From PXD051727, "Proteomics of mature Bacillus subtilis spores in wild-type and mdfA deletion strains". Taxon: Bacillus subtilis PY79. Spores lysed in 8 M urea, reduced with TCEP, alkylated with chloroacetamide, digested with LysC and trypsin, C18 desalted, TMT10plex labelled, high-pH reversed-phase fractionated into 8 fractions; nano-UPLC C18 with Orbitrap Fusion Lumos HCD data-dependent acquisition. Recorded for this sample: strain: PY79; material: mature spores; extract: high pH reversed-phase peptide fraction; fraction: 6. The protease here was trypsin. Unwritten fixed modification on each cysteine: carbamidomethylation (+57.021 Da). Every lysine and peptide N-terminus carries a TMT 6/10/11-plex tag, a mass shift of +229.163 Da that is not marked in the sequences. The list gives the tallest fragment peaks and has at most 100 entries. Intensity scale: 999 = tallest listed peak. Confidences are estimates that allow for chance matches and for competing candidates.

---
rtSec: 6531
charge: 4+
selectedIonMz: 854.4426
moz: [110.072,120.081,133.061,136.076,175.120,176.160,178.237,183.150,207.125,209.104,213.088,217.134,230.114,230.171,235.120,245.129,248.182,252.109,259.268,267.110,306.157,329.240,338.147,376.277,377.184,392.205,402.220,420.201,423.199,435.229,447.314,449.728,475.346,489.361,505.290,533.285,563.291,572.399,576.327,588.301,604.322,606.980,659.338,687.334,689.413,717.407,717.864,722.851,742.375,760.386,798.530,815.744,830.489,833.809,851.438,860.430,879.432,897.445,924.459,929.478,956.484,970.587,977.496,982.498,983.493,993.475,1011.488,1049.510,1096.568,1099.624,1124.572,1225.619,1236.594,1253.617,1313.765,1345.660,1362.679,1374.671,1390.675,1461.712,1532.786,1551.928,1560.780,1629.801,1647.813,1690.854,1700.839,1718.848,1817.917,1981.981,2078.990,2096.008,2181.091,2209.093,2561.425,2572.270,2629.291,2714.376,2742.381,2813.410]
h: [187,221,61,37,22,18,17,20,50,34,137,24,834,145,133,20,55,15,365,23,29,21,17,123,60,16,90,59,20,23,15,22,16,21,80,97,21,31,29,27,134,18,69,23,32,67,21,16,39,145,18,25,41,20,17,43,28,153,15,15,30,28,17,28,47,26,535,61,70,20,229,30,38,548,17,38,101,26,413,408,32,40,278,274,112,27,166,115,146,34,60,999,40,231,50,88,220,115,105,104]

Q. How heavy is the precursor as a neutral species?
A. Using (m/z − 1.00728) × 4, the mass is 3413.741 Da.

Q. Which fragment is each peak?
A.
| m/z | ion |
|---|---|
| 133.061 | y1+ |
| 230.114 | y2+ |
| 377.184 | y3+ |
| 402.220 | b2+ |
| 588.301 | b3+ |
| 659.338 | b4+ |
| 760.386 | b5+ |
| 897.445 | b6+ |
| 1011.488 | b7+ |
| 1124.572 | b8+ |
| 1253.617 | b9+ |
| 1390.675 | b10+ |
| 1461.712 | b11+ |
| 1560.780 | b12+ |
| 1647.813 | b13+ |
| 1718.848 | b14+ |
| 1817.917 | b15+ |
| 2096.008 | b17+ |
| 2209.093 | b18+ |
| 213.088 | y2-NH3+ |
| 742.375 | b5-H2O+ |
| 879.432 | b6-H2O+ |
| 993.475 | b7-H2O+ |
| 1236.594 | b9-NH3+ |
| 687.334 | b10-NH3++ |
| 722.851 | b11-NH3++ |
| 1629.801 | b13-H2O+ |
| 1700.839 | b14-H2O+ |
| 2078.990 | b17-NH3+ |
| 1362.679 | b24-NH3++ |
| 983.493 | a7+ |
| 1225.619 | a9+ |
| 1532.786 | a12+ |
| 1690.854 | a14+ |
| 2181.091 | a18+ |
| 207.125 | int PH-CO |
| 209.104 | int HA |
| 217.134 | int FP-CO |
| 235.120 | int PH |
| 245.129 | int FP |
| 252.109 | int HN |
| 267.110 | int EH |
| 306.157 | int PHA |
| 338.147 | int EHA |
| 420.201 | int PHAGG |
| 533.285 | int PHAGGL |
| 110.072 | immonium H |
| 120.081 | immonium F |
| 136.076 | immonium Y |
| 230.171 | tag ion |

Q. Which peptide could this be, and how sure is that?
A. GDWATHNIEHAVSAVYDIPHAGGLAILFPN - 99%

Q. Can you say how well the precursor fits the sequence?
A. By calculation the m/z is 854.4413, which means an error of +1.6 ppm.

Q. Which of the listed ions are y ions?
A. y1, y2 and y3.